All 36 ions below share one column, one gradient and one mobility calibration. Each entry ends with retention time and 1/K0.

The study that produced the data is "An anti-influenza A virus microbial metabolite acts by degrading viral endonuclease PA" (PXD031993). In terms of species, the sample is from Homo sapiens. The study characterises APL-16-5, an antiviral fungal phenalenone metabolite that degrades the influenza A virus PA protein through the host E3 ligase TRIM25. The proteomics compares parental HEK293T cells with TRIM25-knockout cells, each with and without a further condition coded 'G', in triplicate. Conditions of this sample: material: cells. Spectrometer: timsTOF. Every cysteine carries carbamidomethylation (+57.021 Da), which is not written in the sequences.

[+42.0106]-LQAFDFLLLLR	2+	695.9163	58.9	1.071
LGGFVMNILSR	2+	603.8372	72.4	0.935
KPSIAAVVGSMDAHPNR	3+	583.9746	33.7	0.923
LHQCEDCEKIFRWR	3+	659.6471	28.3	0.872
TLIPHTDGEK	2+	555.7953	14.3	0.912
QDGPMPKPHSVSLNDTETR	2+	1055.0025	20.8	1.182
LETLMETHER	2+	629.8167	19.1	0.962
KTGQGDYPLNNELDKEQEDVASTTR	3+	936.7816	32.1	1.014
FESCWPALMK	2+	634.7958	58.2	0.924
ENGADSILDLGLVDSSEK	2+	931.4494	71.3	1.143
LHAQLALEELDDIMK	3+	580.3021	71.8	0.826
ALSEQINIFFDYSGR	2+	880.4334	77.2	1.118
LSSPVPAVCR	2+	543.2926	28.7	0.870
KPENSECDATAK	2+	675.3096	3.4	0.928
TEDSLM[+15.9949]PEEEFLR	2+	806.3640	52.4	1.052
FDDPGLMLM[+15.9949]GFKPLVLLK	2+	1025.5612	84.1	1.267
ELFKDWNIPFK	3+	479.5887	66.7	0.823
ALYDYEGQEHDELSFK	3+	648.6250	43.6	0.865
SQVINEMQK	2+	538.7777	14.5	0.857
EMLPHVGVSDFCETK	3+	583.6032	45.1	0.852
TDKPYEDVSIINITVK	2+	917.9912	55.9	1.130
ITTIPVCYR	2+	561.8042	37.3	0.905
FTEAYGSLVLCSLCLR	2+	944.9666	78.7	1.170
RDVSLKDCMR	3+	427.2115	10.9	0.772
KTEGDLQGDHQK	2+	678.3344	4.6	0.940
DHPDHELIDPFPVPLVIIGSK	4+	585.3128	82.7	0.888
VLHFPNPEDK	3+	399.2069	30.4	0.767
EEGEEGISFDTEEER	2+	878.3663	33.3	1.081
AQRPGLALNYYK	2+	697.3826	29.9	0.999
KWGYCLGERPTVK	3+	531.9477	26.7	0.833
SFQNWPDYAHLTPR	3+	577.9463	51.0	0.899
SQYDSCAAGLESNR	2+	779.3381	18.3	1.017
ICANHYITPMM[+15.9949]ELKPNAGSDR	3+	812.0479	35.4	0.987
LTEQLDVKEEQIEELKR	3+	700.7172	35.8	0.969
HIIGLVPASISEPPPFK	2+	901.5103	63.0	1.159
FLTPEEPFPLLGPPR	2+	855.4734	81.3	1.094